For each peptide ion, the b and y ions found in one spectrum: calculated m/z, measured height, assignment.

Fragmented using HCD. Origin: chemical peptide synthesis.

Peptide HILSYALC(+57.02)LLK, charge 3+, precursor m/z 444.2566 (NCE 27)
147.113=24 y1
251.150=35 b2
260.197=32 y2
373.281=28 y3
451.266=51 b4
533.312=100 y4
614.330=40 b5
646.396=95 y5
685.367=57 b6
717.433=47 y6

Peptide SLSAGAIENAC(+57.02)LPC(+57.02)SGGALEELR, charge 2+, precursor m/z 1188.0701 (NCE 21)
175.119=2 y1
288.203=1 y2
417.246=2 y3
487.251=2 b6
546.288=2 y4
600.335=2 b7
659.372=1 y5
729.378=2 b8
843.421=1 b9
844.452=2 y8
914.458=3 b10
931.484=1 y9
1074.488=2 b11
1088.012=2 y21^2+
1188.568=100 y11
1301.652=3 y12
1461.682=3 y13
1532.720=1 y14
1646.762=2 y15
1775.805=2 y16

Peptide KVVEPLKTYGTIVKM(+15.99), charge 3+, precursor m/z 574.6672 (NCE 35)
166.053=100 y1
228.171=37 b2
294.148=73 y2
327.239=10 b3
393.217=30 y3
448.284=3 b8^2+
456.282=20 b4
506.301=10 y4
528.792=13 y9^2+
553.334=7 b5
607.348=7 y5
633.860=33 y11^2+
664.370=33 y6
666.419=20 b6
698.381=7 y12^2+
747.915=10 y13^2+
794.513=13 b7
827.433=20 y7
928.481=17 y8
1056.576=7 y9

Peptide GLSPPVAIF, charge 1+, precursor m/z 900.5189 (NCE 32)
171.113=1 b2
258.145=2 b3
355.198=4 b4
452.250=15 b5
546.329=5 y5
551.319=10 b6
622.356=22 b7
643.381=100 y6
730.413=2 y7
735.440=9 b8

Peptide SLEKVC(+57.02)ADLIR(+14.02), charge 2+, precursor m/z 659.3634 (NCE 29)
189.135=22 y1
201.123=30 b2
302.219=2 y2
330.166=15 b3
415.303=20 y3
458.261=10 b4
494.784=53 y8^2+
530.330=10 y4
557.329=29 b5
559.305=46 y9^2+
601.367=16 y5
615.847=11 y10^2+
717.360=6 b6
761.397=100 y6
860.466=91 y7
903.424=8 b8
988.561=20 y8
1117.603=20 y9
1129.592=3 b10

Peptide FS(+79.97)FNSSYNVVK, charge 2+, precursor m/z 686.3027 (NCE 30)
147.113=33 y1
246.181=33 y2
315.074=13 b2
345.250=10 y3
455.735=3 y8^2+
459.293=21 y4
622.356=27 y5
709.388=43 y6
796.420=83 y7
910.463=100 y8
1057.531=24 y9
1224.530=5 y10

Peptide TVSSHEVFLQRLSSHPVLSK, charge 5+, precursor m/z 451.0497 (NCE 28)
147.113=16 y1
201.123=36 b2
234.145=15 y2
272.179=100 y5^2+
347.229=29 y3
446.297=16 y4
455.605=3 y12^3+
504.628=9 y13^3+
537.651=7 y14^3+
543.350=46 y5
580.665=5 y15^3+
626.362=25 y11^2+
635.671=3 b17^3+
642.838=6 b11^2+
655.362=10 y17^3+
682.904=6 y12^2+
684.373=5 y18^3+
756.438=15 y13^2+
767.441=3 y7
805.972=2 y14^2+
870.494=5 y15^2+

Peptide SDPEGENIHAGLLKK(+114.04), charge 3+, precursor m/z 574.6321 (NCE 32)
131.081=9 y1^2+
203.066=35 b2
261.156=46 y1
389.251=35 y2
440.772=22 y7^2+
502.335=20 y3
554.335=9 y9^2+
615.419=9 y4
618.857=11 y10^2+
647.367=100 y11^2+
672.440=43 y5
711.889=74 y12^2+
743.477=61 y6
760.415=85 y13^2+
880.536=37 y7
993.620=7 y8
1107.663=4 y9
1293.727=7 y11

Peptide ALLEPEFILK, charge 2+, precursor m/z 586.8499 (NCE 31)
147.113=3 y1
185.128=43 b2
260.197=6 y2
298.213=17 b3
373.281=5 y3
373.726=21 y6^2+
427.255=3 b4
520.349=10 y4
649.392=3 y5
746.445=100 y6
875.487=27 y7
988.571=38 y8

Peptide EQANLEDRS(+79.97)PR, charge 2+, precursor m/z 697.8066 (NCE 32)
175.119=10 y1
258.108=7 b2
272.172=100 y2
329.146=4 b3
569.256=3 y9^2+
595.271=8 y4
710.298=3 y5
952.425=3 y7
956.443=4 b8
1123.442=8 b9
1137.505=3 y9

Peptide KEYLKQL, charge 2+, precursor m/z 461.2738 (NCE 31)
132.102=36 y1
258.145=29 b2
260.160=43 y2
331.697=14 b5^2+
388.255=82 y3
395.727=21 b6^2+
421.208=25 b3
501.340=18 y4
534.292=93 b4
662.387=100 b5
664.403=32 y5
793.445=25 y6

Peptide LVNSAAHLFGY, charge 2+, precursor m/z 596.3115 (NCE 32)
182.081=44 y1
213.160=84 b2
239.103=38 y2
327.203=14 b3
347.188=3 b7^2+
354.179=2 y6^2+
386.171=6 y3
403.730=2 b8^2+
414.235=3 b4
485.272=1 b5
490.235=2 y9^2+
499.255=4 y4
539.769=2 y10^2+
556.309=4 b6
636.314=36 y5
693.368=27 b7
707.351=22 y6
778.388=17 y7
806.452=17 b8
865.420=30 y8
953.520=11 b9
979.463=100 y9
1010.542=6 b10
1078.532=13 y10

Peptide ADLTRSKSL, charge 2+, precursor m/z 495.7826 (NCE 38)
132.102=37 y1
187.071=36 b2
219.134=48 y2
300.155=7 b3
346.208=10 y6^2+
347.229=5 y3
402.751=19 y7^2+
430.235=29 b8^2+
460.264=16 y8^2+
557.304=12 b5
590.362=15 y5
644.336=8 b6
691.410=100 y6
772.431=65 b7
804.494=65 y7
859.463=15 b8
919.521=44 y8